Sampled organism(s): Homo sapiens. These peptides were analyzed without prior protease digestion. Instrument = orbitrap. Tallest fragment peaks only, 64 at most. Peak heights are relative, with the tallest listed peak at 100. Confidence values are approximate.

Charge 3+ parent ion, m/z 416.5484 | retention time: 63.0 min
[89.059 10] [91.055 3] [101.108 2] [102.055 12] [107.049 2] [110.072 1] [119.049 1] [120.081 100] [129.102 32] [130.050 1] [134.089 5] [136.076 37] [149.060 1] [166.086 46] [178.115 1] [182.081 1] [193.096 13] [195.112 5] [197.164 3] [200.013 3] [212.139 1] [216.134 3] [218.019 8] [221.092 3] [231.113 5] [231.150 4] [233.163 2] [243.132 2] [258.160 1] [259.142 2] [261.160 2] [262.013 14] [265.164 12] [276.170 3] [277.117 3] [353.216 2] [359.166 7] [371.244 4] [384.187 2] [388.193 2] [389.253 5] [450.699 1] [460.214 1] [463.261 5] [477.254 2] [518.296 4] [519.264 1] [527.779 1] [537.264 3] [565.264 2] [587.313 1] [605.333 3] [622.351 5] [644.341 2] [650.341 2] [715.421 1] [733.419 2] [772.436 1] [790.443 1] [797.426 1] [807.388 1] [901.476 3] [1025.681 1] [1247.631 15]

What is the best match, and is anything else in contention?
1. KFLESKGYEF - confident, 99%

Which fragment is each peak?
101.108  a1
102.055  immonium E
120.081  immonium F
136.076  immonium Y
166.086  y1
193.096  GY-CO internal
216.134  SK internal
221.092  GY internal
233.163  FL-CO internal
243.132  LE internal
258.160  b2-H2O
259.142  b2-NH3
261.160  FL internal
276.170  b2
277.117  y2-H2O
371.244  b3-H2O
389.253  b3
477.254  b8++
518.296  b4
587.313  b5-H2O
605.333  b5
715.421  b6-H2O
733.419  b6
772.436  b7-H2O
790.443  b7
1247.631  precursor

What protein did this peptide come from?
Glutamine--fructose-6-phosphate aminotransferase [isomerizing] 2 (GFPT2, O94808), residues 131 to 140.

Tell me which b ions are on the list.
b2, b3, b4, b5, b6, b7 and b8.